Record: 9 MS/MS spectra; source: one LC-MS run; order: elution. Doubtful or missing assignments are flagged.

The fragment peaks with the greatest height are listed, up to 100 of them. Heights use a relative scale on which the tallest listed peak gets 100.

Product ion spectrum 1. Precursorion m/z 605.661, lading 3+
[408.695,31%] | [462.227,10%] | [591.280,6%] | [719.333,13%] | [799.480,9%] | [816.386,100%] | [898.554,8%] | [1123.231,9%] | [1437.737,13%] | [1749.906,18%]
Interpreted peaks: [(816.386, "y8"), (408.695, "y8^2"), (719.333, "y7"), (462.227, "y4"), (799.480, "b7"), (898.554, "b8"), (591.280, "y5")]
First choice: ILLKPSM(ox)VTPGAEATDR (0.75); or ILLKP(ox)SMVTPGAEATDR (0.10)
Measured neutral mass: 1813.961 Da

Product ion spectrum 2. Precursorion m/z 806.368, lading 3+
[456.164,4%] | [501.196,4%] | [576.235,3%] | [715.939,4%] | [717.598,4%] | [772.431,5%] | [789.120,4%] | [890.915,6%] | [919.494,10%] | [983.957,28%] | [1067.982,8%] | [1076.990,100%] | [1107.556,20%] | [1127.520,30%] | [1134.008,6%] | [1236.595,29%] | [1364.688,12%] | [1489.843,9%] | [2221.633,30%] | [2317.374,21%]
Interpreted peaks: [(1076.990, "y19^2"), (1127.520, "y20^2"), (1236.595, "y10"), (983.957, "y17^2"), (1107.556, "y9"), (1364.688, "y11"), (919.494, "y7"), (1067.982, "b19^2"), (890.915, "y15^2"), (772.431, "y6")]
First choice: YTGEGESEEAKEGMFVK(me3)GYTY (0.85)
Theoretical neutral mass: 2416.0781 Da
Measured neutral mass: 2416.082 Da

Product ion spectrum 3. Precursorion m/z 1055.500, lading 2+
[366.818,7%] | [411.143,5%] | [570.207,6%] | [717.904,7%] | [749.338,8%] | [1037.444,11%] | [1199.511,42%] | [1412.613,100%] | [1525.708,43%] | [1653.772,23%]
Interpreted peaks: [(1412.613, "y13"), (1525.708, "y14"), (1199.511, "y11"), (1653.772, "y15"), (749.338, "y7")]
First choice: ANSLAQLGK(fo)YTGEGESEEAK (0.40)
Measured neutral mass: 2108.985 Da

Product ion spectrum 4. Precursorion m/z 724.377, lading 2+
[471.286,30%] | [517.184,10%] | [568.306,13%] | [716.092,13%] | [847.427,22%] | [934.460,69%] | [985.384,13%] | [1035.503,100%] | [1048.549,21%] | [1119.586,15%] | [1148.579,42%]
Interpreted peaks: [(1035.503, "y10"), (934.460, "y9"), (1148.579, "y11"), (471.286, "y4"), (847.427, "y8"), (568.306, "y5-H2O")]
First choice: IGEITSGGFS(fo)PNLK (0.35)
Measured neutral mass: 1446.739 Da

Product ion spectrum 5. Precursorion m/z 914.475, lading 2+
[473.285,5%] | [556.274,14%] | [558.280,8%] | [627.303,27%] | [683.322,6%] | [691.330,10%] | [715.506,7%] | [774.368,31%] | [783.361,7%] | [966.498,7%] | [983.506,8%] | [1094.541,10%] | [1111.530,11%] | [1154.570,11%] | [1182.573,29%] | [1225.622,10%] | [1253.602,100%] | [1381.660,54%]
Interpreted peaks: [(1253.602, "b12"), (1381.660, "b13"), (1182.573, "b11"), (627.303, "b12^2"), (556.274, "b10^2"), (1154.570, "a11"), (1111.530, "b10"), (691.330, "b13^2"), (558.280, "b5"), (783.361, "b15-H2O^2")]
First choice: TWGGRPENVNAAQTTLL (0.75)
Measured neutral mass: 1826.935 Da

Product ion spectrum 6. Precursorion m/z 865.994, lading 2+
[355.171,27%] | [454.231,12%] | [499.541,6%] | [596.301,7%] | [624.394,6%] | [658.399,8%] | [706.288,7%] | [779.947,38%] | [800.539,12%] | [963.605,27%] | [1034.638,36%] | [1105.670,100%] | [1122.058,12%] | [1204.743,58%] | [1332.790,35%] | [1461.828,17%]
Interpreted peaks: [(1105.670, "y9"), (1204.743, "y10"), (779.947, "y13^2"), (1034.638, "y8"), (1332.790, "y11"), (963.605, "y7"), (1461.828, "y12"), (800.539, "y6"), (454.231, "int(PEQV)"), (658.399, "y11-NH3^2"), (596.301, "int(PEQVAA)")]
First choice: ATPEQVAAYTLK(cam)LLR (0.70)
Measured neutral mass: 1729.973 Da

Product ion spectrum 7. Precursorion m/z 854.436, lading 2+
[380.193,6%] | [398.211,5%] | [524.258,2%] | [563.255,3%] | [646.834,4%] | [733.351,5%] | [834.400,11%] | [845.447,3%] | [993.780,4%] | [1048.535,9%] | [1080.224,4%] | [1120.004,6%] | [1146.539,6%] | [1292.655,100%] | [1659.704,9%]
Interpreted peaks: [(1292.655, "y11"), (834.400, "y7"), (1048.535, "y9"), (398.211, "b5-H2O"), (733.351, "y6"), (646.834, "y11^2"), (563.255, "y4")]
First choice: ASASVPFTITGLDWDK (0.90)
Theoretical neutral mass: 1706.8516 Da
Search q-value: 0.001
Measured neutral mass: 1706.857 Da
Termini: one end was not made by the enzyme

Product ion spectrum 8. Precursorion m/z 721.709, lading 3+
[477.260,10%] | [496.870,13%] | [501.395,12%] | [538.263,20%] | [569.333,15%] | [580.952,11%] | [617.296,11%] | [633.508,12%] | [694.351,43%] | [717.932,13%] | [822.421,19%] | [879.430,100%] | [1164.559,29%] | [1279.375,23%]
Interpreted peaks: [(879.430, "y8"), (694.351, "y6"), (1164.559, "y11"), (538.263, "y4"), (822.421, "y7"), (569.333, "b5"), (617.296, "int(PSVFGE)")]
First choice: LVDQLPSVFGEVGQGVSEFR (0.90)
Theoretical neutral mass: 2162.1008 Da
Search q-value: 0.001
Measured neutral mass: 2162.105 Da

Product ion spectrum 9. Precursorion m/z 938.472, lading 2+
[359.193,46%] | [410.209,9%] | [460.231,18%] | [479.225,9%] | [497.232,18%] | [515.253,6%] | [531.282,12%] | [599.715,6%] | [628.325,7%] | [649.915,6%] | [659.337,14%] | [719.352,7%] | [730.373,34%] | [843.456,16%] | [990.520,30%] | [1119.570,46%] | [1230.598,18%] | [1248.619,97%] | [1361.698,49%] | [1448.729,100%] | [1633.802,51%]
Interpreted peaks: [(1448.729, "y13"), (1248.619, "y11"), (1633.802, "y15"), (1361.698, "y12"), (1119.570, "y10"), (359.193, "y3"), (730.373, "y7"), (990.520, "y9"), (497.232, "b5-H2O"), (1230.598, "y11-H2O"), (460.231, "y4"), (843.456, "y8"), (659.337, "y6"), (531.282, "y5"), (410.209, "b4-H2O"), (628.325, "b6"), (515.253, "b5")]
First choice: EIGQSLEEFLAQATPDK (0.99)
Theoretical neutral mass: 1874.9262 Da
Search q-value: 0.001
Measured neutral mass: 1874.929 Da
Termini: one end was not made by the enzyme

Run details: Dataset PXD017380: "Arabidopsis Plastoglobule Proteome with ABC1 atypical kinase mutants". The biological material was derived from Arabidopsis thaliana. The study asks how loss of ABC1 atypical kinases changes the protein composition of chloroplast plastoglobules and thylakoids in Arabidopsis. Wild type and null mutants abc1k1, abc1k3 and abc1k6 were grown on soil, and plastoglobule and thylakoid proteins were separated on two gels (biological replicates). Each lane was cut into gel slices and analysed by label-free LC-MS/MS. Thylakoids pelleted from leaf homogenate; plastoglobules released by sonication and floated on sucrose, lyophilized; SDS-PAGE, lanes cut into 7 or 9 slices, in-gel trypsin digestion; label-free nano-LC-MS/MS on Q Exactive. Experimental condition: strain: Col-0; time: 2.5 weeks growth; medium: soil, 16 hour photoperiod. Enzymatic digestion was performed using trypsin. Recorded on Q Exactive.